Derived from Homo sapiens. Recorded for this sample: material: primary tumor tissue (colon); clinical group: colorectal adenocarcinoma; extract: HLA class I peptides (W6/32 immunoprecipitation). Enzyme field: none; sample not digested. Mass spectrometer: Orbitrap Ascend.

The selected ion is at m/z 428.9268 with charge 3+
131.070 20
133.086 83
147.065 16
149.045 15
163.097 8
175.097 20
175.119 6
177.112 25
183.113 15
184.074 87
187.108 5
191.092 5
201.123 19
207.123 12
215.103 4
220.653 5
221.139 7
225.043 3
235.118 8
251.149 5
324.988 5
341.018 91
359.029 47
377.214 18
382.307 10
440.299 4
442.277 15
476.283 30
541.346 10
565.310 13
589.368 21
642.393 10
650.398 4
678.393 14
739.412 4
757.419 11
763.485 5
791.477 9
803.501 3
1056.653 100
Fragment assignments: 175.119 y1, 377.214 y3, 476.283 y4, 589.368 y5, 803.501 y7, 1056.653 y9, 565.310 b5-H2O, 678.393 b6-H2O, 791.477 b7-H2O, 201.123 a2
Peptide call: EVPRTIIVTTR
Confidence: 99%
Molecular formula: C56H101N17O17
Calculated mass: 1283.7561 Da
Precursor error: +1.9 ppm
Matched intensity: 29%
Bonds covered: 6 of 10
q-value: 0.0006
From protein: UDP-N-acetylglucosamine--peptide N-acetylglucosaminyltransferase 110 kDa subunit (OGT, O15294)
Protein positions: 822-832
Organism: Homo sapiens
Observed mass: 1283.759 Da
Order taken from the database: E1-V2, P3-R4, T5-I6